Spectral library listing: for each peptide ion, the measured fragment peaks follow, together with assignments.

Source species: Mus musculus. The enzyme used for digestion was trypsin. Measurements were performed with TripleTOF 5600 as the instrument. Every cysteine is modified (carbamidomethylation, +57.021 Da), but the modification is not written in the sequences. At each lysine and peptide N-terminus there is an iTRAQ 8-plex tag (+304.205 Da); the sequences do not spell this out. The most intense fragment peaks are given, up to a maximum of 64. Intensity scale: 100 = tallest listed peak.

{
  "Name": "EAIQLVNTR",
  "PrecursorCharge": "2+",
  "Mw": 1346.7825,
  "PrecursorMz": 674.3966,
  "peaks": [[141.0919, 4], [143.1010, 5], [145.1075, 4], [147.1097, 6], [158.0822, 6], [160.0889, 34], [161.1135, 3], [162.0955, 9], [165.1216, 3], [166.1037, 3], [175.1209, 12, "y1"], [201.1856, 9], [203.1818, 5], [219.1993, 3], [221.2014, 4], [223.2046, 3], [229.1859, 3], [305.2084, 4, "whole tag"], [317.1760, 3], [390.2095, 4, "y3"], [404.2705, 3], [416.2558, 3], [434.2522, 12, "b1"], [451.3171, 3], [477.3096, 3], [489.2759, 4, "y4"], [499.3035, 6], [505.2897, 12, "b2"], [618.3740, 6, "b3"], [665.3539, 3], [730.4074, 5, "y6"], [730.4389, 8], [746.4313, 5, "b4"], [759.4476, 3], [843.5065, 6, "y7"], [859.5116, 4, "b5"], [914.5358, 17, "y8"], [972.5199, 4], [1026.5807, 3], [1043.5316, 5], [1043.5627, 15], [1043.5891, 17], [1043.6101, 20], [1072.6218, 3, "b7"], [1092.6117, 3], [1127.5669, 5], [1129.5896, 4], [1129.6183, 4], [1156.5837, 3], [1184.6346, 5], [1188.5923, 3], [1199.6714, 3], [1201.6687, 4], [1201.7231, 6], [1203.6742, 6], [1203.7078, 5], [1203.7291, 4], [1204.6356, 6], [1206.6948, 5], [1207.6803, 3], [1330.7296, 3], [1347.6335, 5], [1347.7826, 100, "parent"], [1348.0536, 4]]
}
Assignment confidence: very high

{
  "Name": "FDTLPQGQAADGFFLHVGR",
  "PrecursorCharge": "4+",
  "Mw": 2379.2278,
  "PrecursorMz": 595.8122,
  "peaks": [[110.0726, 21, "imm. H"], [126.0368, 22], [136.0763, 14], [141.0981, 24], [143.1024, 31], [145.1012, 31], [147.1086, 23], [155.0834, 15], [160.0877, 19], [163.1102, 14], [171.0587, 100], [175.1200, 13, "y1"], [183.1489, 16], [187.1372, 9], [201.1813, 70], [203.1811, 15], [205.1904, 9], [211.1475, 13], [219.1951, 45], [226.1183, 11], [232.1420, 13, "y2"], [255.0892, 16], [297.1204, 13], [301.1715, 12], [304.2219, 15], [305.2093, 46], [323.2169, 10], [331.2095, 15, "y3"], [376.2892, 12], [398.2266, 12], [404.2785, 45], [418.3014, 11], [426.2119, 15], [440.2737, 10], [451.3160, 48], [452.2795, 25, "b1"], [461.2949, 12], [468.2675, 22, "y4"], [472.3008, 9], [473.2993, 42], [491.3138, 46], [508.3387, 52], [567.3038, 30, "b2"], [581.3531, 22, "y5"], [609.3833, 60], [620.3694, 36], [638.3768, 70], [640.3521, 10, "a3"], [650.3369, 17, "b3-H2O"], [668.3545, 21, "b3"], [722.4630, 16], [728.4371, 12], [735.4260, 10], [751.4362, 9], [781.4271, 10, "b4"], [808.4517, 9], [820.5220, 11], [848.5173, 72], [865.5482, 10], [932.5188, 19, "y8"], [937.5315, 12], [1063.5800, 20, "b7"], [1118.5795, 13, "y10"], [1189.6105, 12, "y11"]]
}
Assignment confidence: very high

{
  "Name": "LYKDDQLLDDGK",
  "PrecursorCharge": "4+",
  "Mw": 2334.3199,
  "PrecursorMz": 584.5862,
  "peaks": [[110.0707, 24], [136.0762, 51, "imm. Y"], [139.0872, 10], [141.0972, 34], [143.1008, 32], [145.1063, 34], [147.1085, 25], [149.1172, 7], [153.1087, 14], [159.1043, 10], [160.0875, 33], [161.1092, 13], [162.0950, 8], [163.1125, 9], [165.1178, 7], [171.0575, 9], [175.1189, 8], [185.0588, 9], [201.1826, 100], [203.1824, 33], [205.1918, 16], [219.1929, 63], [221.1939, 18], [223.2014, 8], [226.1187, 8], [231.0634, 9], [304.2290, 8], [305.2096, 37], [323.2214, 12], [324.1221, 8], [341.1474, 30], [390.3056, 8, "a1"], [418.2965, 59, "b1"], [433.2661, 7], [451.3185, 55, "y1"], [507.3358, 13, "b3++"], [508.3356, 28, "y2"], [553.3618, 9, "a2"], [564.4084, 13], [581.3478, 10], [622.3577, 45, "b5++"], [649.3752, 7], [665.4523, 12], [720.3791, 8, "y4-H2O"], [737.5123, 8], [738.3716, 9], [738.3967, 26, "y4"], [826.4335, 10], [851.4764, 8, "y5"], [925.5733, 7], [939.4926, 10], [939.5262, 8], [953.5789, 7], [953.5887, 25], [953.6216, 9], [954.4836, 8], [1038.6730, 10], [1066.6700, 27], [1067.5482, 8], [1067.5791, 7], [1102.6077, 9], [1128.6868, 15, "b4"], [1371.7670, 25, "b6"], [1406.8027, 31]]
}
Assignment confidence: very high

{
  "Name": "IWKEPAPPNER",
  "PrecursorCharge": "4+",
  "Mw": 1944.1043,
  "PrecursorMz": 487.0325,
  "peaks": [[102.0831, 6], [110.0721, 40], [130.0647, 11], [132.0818, 7], [136.0762, 14], [139.0873, 10], [141.0932, 22], [141.1036, 11], [143.1026, 23], [145.1006, 14], [145.1089, 14], [147.1097, 26], [149.1163, 6], [158.0799, 9], [158.0913, 11, "y1-NH3"], [159.0934, 30, "imm. W"], [159.1070, 12], [160.0874, 100], [161.1105, 11], [162.0943, 35], [163.1133, 9], [171.0595, 10], [174.1023, 14], [175.1195, 17, "y1"], [188.1523, 9], [201.1818, 62], [203.1825, 28], [205.1924, 11], [219.1953, 33], [221.1960, 16], [223.2018, 6], [304.2222, 6], [305.2068, 22], [305.2086, 21, "whole tag"], [305.2238, 11], [305.2301, 8], [323.2194, 27], [323.2335, 9], [347.2474, 10], [362.2295, 17], [364.2454, 6], [374.2368, 6], [390.2957, 7, "a1"], [418.2942, 35, "b1"], [436.2548, 6], [440.2753, 17], [442.2618, 9], [442.2856, 6], [451.3197, 27], [461.2986, 7], [506.2987, 6], [515.2520, 17, "y4"], [515.2690, 7], [552.2806, 6], [595.2874, 8, "y5-NH3"], [604.3699, 6, "b2"], [612.3032, 25, "y5"], [612.3184, 6], [612.3282, 19], [648.3875, 6], [683.3481, 7, "y6"], [698.3233, 12], [780.3860, 10], [780.4028, 16, "y7"]]
}
Assignment confidence: very high

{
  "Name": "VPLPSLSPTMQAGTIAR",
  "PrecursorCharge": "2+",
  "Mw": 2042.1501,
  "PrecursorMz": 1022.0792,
  "peaks": [[139.0873, 3], [141.0968, 10], [143.1029, 13], [145.1001, 4], [147.1059, 7], [147.1150, 5], [158.0889, 2], [175.1213, 4, "y1"], [201.1838, 3], [203.1860, 2], [219.1929, 3], [280.1636, 3], [298.1810, 2], [304.2197, 6], [305.2103, 11, "whole tag"], [376.2772, 7], [376.2891, 11, "a1"], [376.3094, 3], [403.2766, 8], [404.2769, 100, "b1"], [404.3110, 3], [418.2945, 2], [501.3272, 2, "b2"], [571.2939, 2], [586.4261, 5, "a3"], [588.3427, 3, "y6"], [614.4022, 5], [614.4210, 4, "b3"], [614.4360, 4], [663.3344, 2], [716.3981, 5, "y7"], [788.5003, 3], [820.4285, 3], [847.4127, 2], [847.4537, 2, "y8"], [1001.5234, 2], [1010.5156, 2], [1013.5547, 2, "parent-NH3++"], [1045.5269, 6], [1045.5596, 12, "y10"], [1067.5587, 3], [1068.5277, 2], [1132.5111, 2], [1132.5896, 6, "y11"], [1133.5612, 2], [1180.6309, 5], [1181.6102, 3], [1245.6387, 3, "y12"], [1332.6919, 4, "y13"], [1385.7416, 3], [1412.7692, 4], [1429.7010, 11], [1429.7195, 5], [1429.7506, 19, "y14"], [1429.8192, 5], [1430.7323, 11], [1430.7731, 7], [1465.7952, 2], [1483.7793, 2], [1484.7531, 4], [1484.8215, 26], [1484.8492, 6], [1485.7877, 4], [1834.9395, 2]]
}
Assignment confidence: very high

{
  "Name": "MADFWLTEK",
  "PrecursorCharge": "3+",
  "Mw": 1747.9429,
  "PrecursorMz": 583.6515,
  "peaks": [[103.0523, 5], [110.0724, 7], [130.0650, 25], [132.0810, 16], [136.0762, 11], [139.0855, 5], [141.0918, 8], [141.1004, 5], [142.0649, 5], [143.1000, 13], [143.1106, 9], [145.0987, 10], [145.1073, 9], [147.1080, 11], [159.0909, 72, "imm. W"], [160.0858, 14], [171.0603, 5], [175.1251, 5], [187.0851, 8], [187.1331, 5], [201.1810, 34], [203.1808, 11], [205.1900, 8], [219.1936, 20], [221.1940, 12], [223.1075, 5], [255.0858, 8], [304.2215, 6], [305.2107, 17, "whole tag"], [323.2174, 7], [325.2073, 5], [334.1661, 6], [336.1953, 5], [362.2364, 5], [388.2496, 5], [404.2802, 5], [408.2531, 7, "a1"], [418.2889, 8], [436.2529, 27, "b1"], [451.3149, 33, "y1"], [452.2752, 5], [507.2703, 5], [507.2914, 11, "b2"], [518.3209, 5], [519.2996, 5], [562.3443, 7, "y2-H2O"], [564.3223, 5, "y6++"], [580.3538, 18, "y2"], [620.3736, 10], [621.3121, 11], [622.3130, 100, "b3"], [622.3389, 19], [623.3043, 6], [677.3993, 5], [681.4032, 33, "y3"], [741.3870, 19, "a4"], [768.3809, 7], [769.3679, 27], [769.3922, 37, "b4"], [794.4880, 7, "y4"], [826.4114, 6], [911.4648, 5], [927.4698, 12, "a5"], [955.4652, 18, "b5"]]
}
Assignment confidence: very high